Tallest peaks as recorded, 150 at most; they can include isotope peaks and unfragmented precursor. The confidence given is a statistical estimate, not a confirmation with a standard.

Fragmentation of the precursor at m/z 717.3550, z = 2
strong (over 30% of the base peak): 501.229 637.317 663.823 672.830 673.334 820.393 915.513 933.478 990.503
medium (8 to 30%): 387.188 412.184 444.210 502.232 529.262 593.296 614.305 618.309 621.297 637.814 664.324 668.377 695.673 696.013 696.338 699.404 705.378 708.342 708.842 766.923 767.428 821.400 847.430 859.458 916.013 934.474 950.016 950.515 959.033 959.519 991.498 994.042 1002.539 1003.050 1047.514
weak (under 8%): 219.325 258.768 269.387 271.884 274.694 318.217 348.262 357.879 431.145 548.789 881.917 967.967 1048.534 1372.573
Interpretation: TFESRAQLGGPEAA
Reliability: 0.99
Modifications: none | Chemical formula: C61H96N18O22 | Precursor error: +0.6 ppm | Bonds covered: 8 of 13 | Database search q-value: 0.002 | Protein: Heat shock protein beta-1 (HSPB1, P04792) | Protein positions: 184-197 | Observed mass: 1432.695 Da | Order taken from the database: T1-F2, E3-R5, A6-Q7, P11-E12
Fragment assignments: [(387.188, "y4"), (444.210, "y5"), (501.229, "y6"), (614.305, "y7"), (593.296, "y12(2+)"), (621.297, "b5"), (820.393, "b7"), (933.478, "b8"), (990.503, "b9"), (1047.514, "b10"), (637.317, "b12(2+)"), (672.830, "b13(2+)"), (663.823, "b13-H2O(2+)"), (708.342, "p-H2O(2+)"), (502.232, "y6 M+1"), (637.814, "b12(2+) M+1"), (664.324, "b13-H2O(2+) M+1"), (673.334, "b13(2+) M+1"), (708.842, "p-H2O(2+) M+1"), (821.400, "b7 M+1"), (934.474, "b8 M+1"), (991.498, "b9 M+1")]

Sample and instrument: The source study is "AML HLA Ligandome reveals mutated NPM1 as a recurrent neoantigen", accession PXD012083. The sample material stems from Homo sapiens. Sample conditions: material: peripheral blood mononuclear cells; clinical group: acute myeloid leukemia; extract: HLA-bound peptides (immunoprecipitation). Which protease was used? None; the peptides were measured undigested. Dissociation method: CID.